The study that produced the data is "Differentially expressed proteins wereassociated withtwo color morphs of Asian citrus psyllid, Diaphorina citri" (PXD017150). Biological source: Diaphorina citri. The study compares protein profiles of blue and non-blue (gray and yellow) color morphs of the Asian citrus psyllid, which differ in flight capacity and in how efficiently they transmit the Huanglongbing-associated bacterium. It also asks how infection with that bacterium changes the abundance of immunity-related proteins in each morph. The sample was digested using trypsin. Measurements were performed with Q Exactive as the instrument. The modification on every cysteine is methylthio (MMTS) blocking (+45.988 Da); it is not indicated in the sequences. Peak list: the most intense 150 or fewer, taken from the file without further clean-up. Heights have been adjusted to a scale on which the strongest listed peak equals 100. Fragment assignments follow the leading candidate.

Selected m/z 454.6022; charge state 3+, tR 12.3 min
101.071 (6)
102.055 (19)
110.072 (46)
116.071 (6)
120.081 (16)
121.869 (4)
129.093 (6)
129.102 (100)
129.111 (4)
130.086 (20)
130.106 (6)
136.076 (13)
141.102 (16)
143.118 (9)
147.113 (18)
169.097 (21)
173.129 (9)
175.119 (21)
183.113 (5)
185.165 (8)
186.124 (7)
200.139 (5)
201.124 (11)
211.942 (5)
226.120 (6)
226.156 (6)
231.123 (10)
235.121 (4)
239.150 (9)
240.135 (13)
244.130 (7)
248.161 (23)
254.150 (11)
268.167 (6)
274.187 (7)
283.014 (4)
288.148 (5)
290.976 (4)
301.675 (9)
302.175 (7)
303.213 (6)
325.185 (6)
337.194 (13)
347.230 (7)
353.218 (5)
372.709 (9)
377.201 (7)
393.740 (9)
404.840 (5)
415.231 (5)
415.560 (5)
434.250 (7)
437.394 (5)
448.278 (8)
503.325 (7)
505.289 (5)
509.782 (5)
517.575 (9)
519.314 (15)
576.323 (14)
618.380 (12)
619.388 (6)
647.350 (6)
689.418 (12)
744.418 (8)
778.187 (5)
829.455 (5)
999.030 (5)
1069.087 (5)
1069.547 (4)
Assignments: 147.11 = y1; 248.16 = y2; 347.23 = y3; 448.28 = y4; 519.31 = y5; 618.38 = y6; 689.42 = y7; 393.74 = y8(2+); 200.14 = b2; 337.19 = b3; 434.25 = b4; 505.29 = b5; 576.32 = b6; 744.42 = b8; 372.71 = b8(2+); 129.10 = y1-18; 130.09 = y1-17; 116.07 = y2-17(2+); 183.11 = b2-17; 240.14 = int PAA; 268.17 = int PAV; 110.07 = H immonium; 130.11 = y1-18 isotope; 619.39 = y6 isotope
Peptide call: AKHPAAPAVATVTK
Confidence: firm
Mods: none
Theoretical neutral mass: 1360.7827 Da
Precursor error: +1.5 ppm
Matched intensity: 51%
Backbone bonds with an ion: 12 of 13
Taxon: Diaphorina citri
Residues the ladder does not order: A1-K2